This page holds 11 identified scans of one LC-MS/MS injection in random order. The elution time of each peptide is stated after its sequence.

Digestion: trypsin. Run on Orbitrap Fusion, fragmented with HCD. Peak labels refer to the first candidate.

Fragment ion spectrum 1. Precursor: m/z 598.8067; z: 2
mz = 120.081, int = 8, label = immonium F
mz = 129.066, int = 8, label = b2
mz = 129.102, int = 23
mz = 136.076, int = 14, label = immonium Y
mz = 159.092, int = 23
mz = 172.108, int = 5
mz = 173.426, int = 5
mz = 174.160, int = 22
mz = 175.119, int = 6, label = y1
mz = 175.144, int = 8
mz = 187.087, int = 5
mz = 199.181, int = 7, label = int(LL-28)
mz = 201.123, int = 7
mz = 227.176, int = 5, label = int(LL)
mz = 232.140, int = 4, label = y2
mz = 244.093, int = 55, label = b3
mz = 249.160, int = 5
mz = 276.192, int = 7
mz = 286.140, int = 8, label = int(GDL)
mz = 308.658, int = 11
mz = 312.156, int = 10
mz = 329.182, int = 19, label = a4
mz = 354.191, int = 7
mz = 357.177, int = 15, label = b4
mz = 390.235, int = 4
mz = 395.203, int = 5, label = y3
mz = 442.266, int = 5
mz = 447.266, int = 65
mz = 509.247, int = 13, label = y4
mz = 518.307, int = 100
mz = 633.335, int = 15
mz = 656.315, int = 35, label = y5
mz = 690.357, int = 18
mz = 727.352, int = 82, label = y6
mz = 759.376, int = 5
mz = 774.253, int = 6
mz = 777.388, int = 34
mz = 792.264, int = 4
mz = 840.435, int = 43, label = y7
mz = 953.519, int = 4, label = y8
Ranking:
1) AGDLLAFNYGR - 99%
Recorded at 40.4 min

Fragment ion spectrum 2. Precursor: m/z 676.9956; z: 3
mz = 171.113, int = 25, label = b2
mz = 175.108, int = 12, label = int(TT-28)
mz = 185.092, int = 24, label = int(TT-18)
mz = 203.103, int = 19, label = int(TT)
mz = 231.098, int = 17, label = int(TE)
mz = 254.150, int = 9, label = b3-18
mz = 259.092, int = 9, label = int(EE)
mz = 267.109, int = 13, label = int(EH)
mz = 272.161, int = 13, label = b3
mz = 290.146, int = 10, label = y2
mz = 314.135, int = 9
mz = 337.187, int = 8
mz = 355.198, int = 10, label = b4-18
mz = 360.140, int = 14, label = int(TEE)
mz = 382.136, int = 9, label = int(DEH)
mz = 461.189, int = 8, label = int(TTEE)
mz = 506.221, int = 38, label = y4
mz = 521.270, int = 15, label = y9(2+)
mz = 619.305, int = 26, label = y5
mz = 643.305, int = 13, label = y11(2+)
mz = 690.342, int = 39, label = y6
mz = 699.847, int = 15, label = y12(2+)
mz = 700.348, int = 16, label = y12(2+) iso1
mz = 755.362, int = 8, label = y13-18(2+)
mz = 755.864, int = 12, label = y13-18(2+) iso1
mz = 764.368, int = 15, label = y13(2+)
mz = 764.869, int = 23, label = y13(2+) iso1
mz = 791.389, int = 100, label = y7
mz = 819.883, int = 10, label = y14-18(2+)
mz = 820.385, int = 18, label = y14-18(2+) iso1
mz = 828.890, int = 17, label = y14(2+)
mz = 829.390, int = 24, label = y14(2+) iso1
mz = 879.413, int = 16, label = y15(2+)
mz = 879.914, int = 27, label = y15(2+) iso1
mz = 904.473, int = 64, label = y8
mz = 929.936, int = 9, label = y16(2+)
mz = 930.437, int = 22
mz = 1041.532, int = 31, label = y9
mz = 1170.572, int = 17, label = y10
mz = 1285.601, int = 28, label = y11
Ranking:
1) GLTTEEIDEHLTAISERD - 99%
Recorded at 38.6 min

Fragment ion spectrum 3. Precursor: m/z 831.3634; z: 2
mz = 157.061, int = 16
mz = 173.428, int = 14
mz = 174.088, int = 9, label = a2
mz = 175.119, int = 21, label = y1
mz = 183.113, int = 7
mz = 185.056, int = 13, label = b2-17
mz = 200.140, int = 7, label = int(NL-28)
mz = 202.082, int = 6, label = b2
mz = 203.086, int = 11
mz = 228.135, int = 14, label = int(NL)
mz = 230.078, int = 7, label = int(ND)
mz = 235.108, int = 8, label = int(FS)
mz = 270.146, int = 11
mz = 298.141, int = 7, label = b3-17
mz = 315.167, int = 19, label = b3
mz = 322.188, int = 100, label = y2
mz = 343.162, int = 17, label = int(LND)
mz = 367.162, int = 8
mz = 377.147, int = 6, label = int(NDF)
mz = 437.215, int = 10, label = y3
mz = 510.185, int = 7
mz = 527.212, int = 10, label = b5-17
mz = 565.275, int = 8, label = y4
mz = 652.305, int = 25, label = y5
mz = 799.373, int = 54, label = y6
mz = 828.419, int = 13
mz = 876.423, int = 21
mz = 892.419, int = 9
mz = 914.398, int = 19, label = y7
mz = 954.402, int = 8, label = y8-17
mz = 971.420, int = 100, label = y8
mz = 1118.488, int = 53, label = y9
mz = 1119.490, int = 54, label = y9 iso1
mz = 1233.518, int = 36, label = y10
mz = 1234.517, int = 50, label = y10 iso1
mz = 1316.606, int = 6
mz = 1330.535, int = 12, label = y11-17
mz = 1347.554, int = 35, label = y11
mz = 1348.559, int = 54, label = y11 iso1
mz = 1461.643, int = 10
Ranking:
1) SNLNDFGDFSQDFR - 99%
Recorded at 42.6 min

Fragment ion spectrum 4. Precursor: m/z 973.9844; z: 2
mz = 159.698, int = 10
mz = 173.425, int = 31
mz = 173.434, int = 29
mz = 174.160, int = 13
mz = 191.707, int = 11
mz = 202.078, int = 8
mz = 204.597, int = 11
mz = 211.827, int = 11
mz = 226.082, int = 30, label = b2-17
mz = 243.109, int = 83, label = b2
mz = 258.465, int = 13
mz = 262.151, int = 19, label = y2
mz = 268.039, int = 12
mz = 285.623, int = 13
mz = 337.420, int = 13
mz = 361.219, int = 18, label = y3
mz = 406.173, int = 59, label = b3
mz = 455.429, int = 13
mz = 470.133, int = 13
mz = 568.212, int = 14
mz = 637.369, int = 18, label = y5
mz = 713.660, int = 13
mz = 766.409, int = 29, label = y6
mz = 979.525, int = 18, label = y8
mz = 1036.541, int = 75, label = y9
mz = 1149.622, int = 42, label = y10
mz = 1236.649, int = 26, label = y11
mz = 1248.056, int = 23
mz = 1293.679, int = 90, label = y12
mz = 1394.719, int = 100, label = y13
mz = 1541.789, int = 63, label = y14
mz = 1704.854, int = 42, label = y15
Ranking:
1) NQYFTGSLGNVEYLVSR - 99%
Recorded at 44.2 min

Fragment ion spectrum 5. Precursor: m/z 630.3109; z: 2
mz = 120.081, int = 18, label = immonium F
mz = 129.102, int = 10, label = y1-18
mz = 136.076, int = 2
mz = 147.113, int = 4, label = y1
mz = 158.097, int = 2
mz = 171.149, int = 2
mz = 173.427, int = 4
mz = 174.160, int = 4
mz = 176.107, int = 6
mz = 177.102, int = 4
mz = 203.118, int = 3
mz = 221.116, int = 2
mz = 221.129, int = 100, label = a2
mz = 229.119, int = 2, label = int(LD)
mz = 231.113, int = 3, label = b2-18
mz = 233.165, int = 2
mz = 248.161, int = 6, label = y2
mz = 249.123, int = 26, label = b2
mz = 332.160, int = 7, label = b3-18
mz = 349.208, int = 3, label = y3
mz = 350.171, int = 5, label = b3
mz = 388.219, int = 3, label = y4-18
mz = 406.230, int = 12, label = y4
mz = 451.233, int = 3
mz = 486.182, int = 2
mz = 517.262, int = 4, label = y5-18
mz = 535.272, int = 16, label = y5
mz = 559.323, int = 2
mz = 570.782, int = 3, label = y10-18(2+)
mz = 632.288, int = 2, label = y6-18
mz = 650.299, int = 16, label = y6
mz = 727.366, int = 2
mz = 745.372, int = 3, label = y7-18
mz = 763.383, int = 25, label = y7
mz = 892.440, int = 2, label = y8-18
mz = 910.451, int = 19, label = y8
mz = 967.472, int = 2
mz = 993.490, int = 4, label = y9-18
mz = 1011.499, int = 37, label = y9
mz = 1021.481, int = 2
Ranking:
1) TFTFLDEGTTK - 99%
Recorded at 39.2 min

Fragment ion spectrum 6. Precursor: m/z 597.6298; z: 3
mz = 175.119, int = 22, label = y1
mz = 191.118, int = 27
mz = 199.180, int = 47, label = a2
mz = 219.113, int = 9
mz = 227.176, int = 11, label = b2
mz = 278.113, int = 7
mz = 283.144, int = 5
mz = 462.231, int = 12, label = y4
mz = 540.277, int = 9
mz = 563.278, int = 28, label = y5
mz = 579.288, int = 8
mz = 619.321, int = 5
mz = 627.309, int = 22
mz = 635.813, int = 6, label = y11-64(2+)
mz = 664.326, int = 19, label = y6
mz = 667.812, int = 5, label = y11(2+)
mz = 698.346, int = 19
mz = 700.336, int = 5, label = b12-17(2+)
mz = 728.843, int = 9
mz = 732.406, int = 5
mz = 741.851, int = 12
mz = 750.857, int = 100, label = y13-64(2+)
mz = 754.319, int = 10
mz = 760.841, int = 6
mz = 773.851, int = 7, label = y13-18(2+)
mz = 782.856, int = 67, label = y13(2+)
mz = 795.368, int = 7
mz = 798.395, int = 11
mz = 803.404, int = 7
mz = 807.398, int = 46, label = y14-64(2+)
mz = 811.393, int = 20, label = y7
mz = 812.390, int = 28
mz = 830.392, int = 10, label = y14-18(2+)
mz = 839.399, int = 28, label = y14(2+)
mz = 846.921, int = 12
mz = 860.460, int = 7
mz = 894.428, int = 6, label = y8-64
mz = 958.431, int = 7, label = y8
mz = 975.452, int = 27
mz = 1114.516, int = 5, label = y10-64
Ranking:
1) ILTERGYM[Oxidation]FTTSAER - 99%
Recorded at 31.6 min

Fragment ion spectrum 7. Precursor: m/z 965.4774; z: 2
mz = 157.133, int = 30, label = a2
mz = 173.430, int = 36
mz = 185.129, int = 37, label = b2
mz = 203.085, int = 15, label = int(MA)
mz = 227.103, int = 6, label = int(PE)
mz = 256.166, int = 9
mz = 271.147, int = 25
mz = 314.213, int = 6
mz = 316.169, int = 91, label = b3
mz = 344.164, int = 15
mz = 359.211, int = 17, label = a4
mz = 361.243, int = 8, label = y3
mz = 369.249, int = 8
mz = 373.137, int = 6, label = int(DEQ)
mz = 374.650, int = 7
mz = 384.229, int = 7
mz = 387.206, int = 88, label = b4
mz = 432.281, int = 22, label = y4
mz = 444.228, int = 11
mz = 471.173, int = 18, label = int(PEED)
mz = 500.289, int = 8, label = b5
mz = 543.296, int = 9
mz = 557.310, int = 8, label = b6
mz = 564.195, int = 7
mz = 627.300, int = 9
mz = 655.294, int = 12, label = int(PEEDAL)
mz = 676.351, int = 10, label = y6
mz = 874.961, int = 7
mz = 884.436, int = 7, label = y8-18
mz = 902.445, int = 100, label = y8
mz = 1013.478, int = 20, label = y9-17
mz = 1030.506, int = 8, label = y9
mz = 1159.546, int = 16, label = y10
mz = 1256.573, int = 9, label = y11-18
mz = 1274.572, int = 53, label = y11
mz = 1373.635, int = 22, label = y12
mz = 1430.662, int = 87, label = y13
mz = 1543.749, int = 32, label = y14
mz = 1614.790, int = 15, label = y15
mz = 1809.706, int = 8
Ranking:
1) AIMAIGVDEQPEEDALTK - 99%
Recorded at 40.1 min

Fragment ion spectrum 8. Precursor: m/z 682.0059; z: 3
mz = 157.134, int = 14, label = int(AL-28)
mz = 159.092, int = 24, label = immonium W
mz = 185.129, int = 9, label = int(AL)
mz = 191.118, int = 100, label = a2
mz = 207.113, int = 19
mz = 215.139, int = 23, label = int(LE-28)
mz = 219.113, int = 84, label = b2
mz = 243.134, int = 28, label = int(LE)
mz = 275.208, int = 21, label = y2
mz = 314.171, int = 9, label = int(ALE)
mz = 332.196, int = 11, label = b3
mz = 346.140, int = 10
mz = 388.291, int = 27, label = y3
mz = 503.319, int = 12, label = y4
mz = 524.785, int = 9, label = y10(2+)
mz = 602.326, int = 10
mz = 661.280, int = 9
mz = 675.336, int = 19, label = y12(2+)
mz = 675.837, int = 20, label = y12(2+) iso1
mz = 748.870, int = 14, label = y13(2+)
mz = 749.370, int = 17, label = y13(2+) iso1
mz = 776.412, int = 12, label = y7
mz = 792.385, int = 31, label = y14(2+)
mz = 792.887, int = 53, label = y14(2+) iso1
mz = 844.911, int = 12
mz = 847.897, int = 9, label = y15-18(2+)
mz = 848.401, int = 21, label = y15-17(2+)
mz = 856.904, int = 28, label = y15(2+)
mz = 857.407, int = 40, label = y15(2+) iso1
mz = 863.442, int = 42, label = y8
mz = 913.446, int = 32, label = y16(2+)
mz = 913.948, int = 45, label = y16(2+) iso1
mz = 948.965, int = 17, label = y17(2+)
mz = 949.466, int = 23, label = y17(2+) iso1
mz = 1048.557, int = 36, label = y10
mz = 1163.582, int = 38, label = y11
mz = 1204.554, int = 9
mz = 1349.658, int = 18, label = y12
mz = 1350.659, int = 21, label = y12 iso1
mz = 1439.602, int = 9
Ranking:
1) FALESFWDGKSSADDLKK - 99%
Recorded at 39.2 min

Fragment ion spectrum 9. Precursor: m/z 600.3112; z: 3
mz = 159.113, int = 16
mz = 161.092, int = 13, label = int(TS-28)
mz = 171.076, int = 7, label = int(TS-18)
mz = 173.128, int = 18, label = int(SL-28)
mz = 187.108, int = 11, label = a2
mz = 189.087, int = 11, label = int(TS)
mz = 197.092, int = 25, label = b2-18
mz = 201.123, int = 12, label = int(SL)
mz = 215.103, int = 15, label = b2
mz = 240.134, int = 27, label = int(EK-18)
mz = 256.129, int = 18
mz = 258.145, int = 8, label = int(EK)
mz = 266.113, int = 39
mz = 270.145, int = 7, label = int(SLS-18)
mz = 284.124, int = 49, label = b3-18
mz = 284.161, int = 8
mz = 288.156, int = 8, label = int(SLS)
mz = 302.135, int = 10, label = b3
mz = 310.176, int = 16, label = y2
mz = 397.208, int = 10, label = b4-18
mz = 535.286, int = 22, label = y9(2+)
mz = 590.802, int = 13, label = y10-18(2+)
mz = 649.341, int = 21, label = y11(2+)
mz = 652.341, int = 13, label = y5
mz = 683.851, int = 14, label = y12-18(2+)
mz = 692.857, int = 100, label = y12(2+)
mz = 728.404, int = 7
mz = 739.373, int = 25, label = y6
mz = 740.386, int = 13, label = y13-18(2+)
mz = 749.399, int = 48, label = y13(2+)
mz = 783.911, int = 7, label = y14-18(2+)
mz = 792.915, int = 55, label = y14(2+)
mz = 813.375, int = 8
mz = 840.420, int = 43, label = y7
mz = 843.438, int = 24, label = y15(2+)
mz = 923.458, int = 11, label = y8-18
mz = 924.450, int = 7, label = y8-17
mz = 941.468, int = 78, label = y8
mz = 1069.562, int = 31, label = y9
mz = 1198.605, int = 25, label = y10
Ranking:
1) [Acetyl]-ATSLSVEKTTSGREYK - 99%
Recorded at 29.4 min

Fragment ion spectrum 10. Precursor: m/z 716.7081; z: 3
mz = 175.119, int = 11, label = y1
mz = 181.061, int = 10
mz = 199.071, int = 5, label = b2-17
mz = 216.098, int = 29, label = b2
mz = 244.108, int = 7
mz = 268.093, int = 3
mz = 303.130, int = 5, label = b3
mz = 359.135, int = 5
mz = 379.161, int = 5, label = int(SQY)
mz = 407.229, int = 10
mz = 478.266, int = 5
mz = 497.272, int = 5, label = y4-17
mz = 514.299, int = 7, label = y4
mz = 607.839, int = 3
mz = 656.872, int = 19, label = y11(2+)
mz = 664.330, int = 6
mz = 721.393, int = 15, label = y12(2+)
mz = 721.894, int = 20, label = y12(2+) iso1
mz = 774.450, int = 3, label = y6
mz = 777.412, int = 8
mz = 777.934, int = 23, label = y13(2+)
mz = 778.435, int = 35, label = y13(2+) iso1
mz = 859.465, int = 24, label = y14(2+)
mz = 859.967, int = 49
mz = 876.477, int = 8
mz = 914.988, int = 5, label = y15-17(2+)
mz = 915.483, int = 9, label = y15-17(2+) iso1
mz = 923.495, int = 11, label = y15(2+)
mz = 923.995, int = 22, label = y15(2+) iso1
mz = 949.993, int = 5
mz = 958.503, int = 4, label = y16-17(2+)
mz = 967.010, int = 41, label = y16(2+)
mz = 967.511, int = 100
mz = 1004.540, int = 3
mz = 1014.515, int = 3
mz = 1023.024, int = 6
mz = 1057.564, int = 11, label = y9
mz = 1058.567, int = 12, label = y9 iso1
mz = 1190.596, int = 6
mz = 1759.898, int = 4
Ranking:
1) SQSQYIEVRPGEFIPLER - 99%
Recorded at 39.4 min

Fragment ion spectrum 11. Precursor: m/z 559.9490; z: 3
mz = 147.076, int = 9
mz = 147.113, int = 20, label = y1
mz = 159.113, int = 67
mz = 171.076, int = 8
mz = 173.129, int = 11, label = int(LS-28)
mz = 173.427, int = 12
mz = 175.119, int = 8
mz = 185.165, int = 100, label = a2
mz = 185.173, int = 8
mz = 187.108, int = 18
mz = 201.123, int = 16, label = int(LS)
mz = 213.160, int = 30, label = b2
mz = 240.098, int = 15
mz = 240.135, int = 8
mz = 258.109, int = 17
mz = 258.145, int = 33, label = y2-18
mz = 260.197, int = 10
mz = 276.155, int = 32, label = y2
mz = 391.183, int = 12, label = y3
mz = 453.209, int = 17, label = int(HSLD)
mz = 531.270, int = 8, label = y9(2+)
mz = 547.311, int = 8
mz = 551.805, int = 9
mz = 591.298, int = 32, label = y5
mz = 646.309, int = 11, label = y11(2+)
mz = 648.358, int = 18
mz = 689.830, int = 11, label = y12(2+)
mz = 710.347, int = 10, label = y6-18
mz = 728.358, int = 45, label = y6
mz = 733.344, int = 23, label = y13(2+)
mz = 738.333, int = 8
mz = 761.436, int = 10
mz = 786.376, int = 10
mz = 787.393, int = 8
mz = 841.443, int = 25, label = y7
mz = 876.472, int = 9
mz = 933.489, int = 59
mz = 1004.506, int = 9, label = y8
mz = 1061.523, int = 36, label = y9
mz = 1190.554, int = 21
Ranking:
1) VLSSTEGYIHSLDEK - 99%
Recorded at 33.1 min